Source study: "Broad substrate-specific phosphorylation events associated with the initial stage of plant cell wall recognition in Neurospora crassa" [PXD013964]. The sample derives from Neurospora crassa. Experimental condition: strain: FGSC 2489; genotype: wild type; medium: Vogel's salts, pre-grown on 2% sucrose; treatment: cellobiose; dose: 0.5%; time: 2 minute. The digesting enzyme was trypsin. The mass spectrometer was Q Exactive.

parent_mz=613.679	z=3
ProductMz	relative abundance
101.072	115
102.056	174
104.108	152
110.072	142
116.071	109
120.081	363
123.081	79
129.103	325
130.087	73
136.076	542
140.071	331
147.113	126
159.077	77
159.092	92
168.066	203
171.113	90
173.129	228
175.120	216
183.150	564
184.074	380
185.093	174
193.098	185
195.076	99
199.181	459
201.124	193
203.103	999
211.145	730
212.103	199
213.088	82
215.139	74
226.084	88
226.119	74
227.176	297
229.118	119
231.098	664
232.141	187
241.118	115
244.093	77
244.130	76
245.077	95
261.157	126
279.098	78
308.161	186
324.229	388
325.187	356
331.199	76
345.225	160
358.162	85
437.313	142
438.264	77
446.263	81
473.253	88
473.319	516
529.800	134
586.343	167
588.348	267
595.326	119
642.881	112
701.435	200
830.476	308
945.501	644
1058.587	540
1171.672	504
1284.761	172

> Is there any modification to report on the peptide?
No reportable modification.

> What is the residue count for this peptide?
16 residues long.

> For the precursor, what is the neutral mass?
Mass (neutral) 1838.015 Da, computed as (m/z − 1.00728) × 3.

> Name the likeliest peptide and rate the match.
TENPLILIDEIDKIGR (prob. 99%)

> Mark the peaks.
| m/z | ion |
|---|---|
| 175.120 | y1 |
| 232.141 | y2 |
| 345.225 | y3 |
| 473.319 | y4 |
| 588.348 | y5 |
| 701.435 | y6 |
| 830.476 | y7 |
| 945.501 | y8 |
| 473.253 | y8^2 |
| 1058.587 | y9 |
| 529.800 | y9^2 |
| 1171.672 | y10 |
| 586.343 | y10^2 |
| 1284.761 | y11 |
| 642.881 | y11^2 |
| 231.098 | b2 |
| 213.088 | b2-H2O |
| 203.103 | a2 |
| 171.113 | IG internal |
| 183.150 | PL-CO internal |
| 199.181 | LI-CO internal |
| 201.124 | ID-CO internal |
| 211.145 | PL internal |
| 212.103 | NP internal |
| 226.084 | EN-H2O internal |
| 227.176 | LI internal |
| 229.118 | ID internal |
| 244.093 | EN internal |
| 244.130 | DK internal |
| 245.077 | DE internal |
| 324.229 | PLI internal |
| 325.187 | NPL internal |
| 358.162 | IDE internal |
| 437.313 | PLIL internal |
| 102.056 | imm(E) |

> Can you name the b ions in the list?
b2.